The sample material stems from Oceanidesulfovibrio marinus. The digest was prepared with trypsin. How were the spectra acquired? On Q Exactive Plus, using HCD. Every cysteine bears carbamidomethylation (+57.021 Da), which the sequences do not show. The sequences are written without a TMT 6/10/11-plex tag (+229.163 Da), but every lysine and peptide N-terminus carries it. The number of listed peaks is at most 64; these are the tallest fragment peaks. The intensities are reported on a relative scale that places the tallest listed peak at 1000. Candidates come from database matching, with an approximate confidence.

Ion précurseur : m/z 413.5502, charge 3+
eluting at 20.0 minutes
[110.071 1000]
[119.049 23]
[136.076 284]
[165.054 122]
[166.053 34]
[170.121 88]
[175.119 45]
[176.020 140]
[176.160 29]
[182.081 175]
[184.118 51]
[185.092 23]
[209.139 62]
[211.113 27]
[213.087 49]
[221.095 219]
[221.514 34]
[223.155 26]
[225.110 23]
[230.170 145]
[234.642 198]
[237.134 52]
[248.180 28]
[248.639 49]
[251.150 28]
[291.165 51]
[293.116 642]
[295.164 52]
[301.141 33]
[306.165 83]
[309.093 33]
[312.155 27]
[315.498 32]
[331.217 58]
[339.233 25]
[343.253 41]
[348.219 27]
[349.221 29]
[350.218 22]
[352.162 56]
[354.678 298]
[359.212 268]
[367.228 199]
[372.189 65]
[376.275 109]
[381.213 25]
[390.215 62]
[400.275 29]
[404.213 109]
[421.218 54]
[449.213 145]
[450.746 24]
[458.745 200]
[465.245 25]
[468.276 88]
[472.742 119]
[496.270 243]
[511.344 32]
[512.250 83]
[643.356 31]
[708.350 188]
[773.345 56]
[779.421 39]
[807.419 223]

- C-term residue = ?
  It is tyrosine (Y).

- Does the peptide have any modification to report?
  No.

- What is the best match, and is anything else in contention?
  EHPDVHIY (95%)

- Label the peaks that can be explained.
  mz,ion
110.071,imm H
136.076,imm Y
182.081,y1
185.092,int PD-CO
209.139,int VH-CO
213.087,int PD
223.155,int HI-CO
230.170,cleaved tag
237.134,int VH
248.639,b2++
251.150,int HI
295.164,y2
312.155,int PDV
331.217,a1
350.218,int VHI
352.162,int DVH
354.678,b4++
359.212,b1
372.189,y6++
404.213,b5++
449.213,int HPDV
465.245,int DVHI
468.276,a2
472.742,b6++
496.270,b2
708.350,b4
779.421,a5
807.419,b5

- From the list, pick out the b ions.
  b1, b2, b4, b5 and b6.

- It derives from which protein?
  Uracil phosphoribosyltransferase (upp, A0A6P1ZEZ9), residues 171 to 178.

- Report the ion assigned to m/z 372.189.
  That peak, m/z 372.189, is y6++: the last 6 residues (PDVHIY), charge 2+.